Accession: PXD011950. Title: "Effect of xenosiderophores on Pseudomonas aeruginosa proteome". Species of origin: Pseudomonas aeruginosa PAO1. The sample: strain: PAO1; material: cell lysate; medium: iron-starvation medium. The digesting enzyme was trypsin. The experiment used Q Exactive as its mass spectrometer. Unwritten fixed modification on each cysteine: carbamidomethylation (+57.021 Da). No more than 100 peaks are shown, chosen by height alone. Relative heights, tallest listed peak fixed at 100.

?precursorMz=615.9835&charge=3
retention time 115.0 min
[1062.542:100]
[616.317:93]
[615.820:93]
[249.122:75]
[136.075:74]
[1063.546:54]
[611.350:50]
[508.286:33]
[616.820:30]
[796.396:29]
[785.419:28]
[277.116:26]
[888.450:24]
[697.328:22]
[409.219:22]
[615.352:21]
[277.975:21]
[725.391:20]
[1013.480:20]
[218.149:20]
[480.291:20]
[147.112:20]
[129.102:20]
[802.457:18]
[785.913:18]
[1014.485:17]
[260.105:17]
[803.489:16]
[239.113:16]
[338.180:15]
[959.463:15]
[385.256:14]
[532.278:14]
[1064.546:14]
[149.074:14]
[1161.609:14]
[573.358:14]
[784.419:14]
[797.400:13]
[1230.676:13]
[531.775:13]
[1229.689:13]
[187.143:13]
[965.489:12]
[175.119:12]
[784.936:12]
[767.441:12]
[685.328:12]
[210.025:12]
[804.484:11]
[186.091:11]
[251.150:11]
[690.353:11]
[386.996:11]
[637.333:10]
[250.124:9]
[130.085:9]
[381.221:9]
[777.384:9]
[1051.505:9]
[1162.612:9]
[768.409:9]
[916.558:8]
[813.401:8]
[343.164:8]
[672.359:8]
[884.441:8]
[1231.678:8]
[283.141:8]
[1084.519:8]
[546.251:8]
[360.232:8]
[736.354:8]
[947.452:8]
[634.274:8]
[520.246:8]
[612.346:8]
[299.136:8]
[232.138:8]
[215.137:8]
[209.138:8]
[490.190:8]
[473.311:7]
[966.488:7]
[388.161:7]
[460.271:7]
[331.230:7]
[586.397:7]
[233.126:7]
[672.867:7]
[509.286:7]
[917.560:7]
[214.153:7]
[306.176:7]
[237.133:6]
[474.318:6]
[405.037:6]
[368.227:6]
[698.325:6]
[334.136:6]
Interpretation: FEGITHVPYNDLEALK
Confidence: 0.99
Not ruled out: n/a
Mods: none
Theoretical neutral mass: 1844.9309 Da
Matched intensity: 36%
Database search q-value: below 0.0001
Protein: Succinylornithine transaminase/acetylornithine aminotransferase (aruC, O30508)
Location: 165-180
Protein's organism: Pseudomonas aeruginosa
Stretches of unproven order: F1-E2, I4-H6, Y9-D11, A14-L15
Labelled peaks: y1-H2O = 129.102, y1-NH3 = 130.085, imm Y = 136.075, y1 = 147.112, a2 = 249.122, a2 iso1 = 250.124, b2 = 277.116, y3 = 331.230, b3 = 334.136, internal-THV = 338.180, b6^2+ = 343.164, internal-GITH = 409.219, y4 = 460.271, internal-PYND = 490.190, y9^2+ = 531.775, y9^2+ iso1 = 532.278, y5 = 573.358, b6 = 685.328, y7-H2O = 784.419, y14^2+ = 785.419, y8 = 965.489, y8 iso1 = 966.488, y9 = 1062.542, y9 iso1 = 1063.546, y9 iso2 = 1064.546, y10 = 1161.609, y10 iso1 = 1162.612